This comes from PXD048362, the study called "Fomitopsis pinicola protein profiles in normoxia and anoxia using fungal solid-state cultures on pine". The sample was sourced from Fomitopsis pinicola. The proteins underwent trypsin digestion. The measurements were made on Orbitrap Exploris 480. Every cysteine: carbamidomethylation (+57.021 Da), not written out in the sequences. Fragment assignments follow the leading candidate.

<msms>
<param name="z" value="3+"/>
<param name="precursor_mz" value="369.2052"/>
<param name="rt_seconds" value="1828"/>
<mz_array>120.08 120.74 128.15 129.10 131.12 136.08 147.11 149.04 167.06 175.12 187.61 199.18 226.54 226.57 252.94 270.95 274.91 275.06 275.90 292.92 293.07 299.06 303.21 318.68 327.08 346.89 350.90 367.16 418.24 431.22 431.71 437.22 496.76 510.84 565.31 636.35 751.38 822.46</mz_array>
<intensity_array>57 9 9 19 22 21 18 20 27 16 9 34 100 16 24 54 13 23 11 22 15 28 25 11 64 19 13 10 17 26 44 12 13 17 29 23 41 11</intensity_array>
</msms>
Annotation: 120.08 = imm(F), 129.10 = y1-H2O, 147.11 = y1, 199.18 = a2, 303.21 = y2, 318.68 = y5²⁺, 418.24 = y3, 431.22 = y7-H2O²⁺, 431.71 = y7-NH3²⁺, 496.76 = y8²⁺, 565.31 = y4, 636.35 = y5, 751.38 = y6
Likeliest peptide: LLQDAFDRK - almost certain
Modifications: none; Chemical formula: C49H80N14O15; Error: +0.9 ppm; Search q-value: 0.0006; Residues whose order the peaks leave open: L2-Q3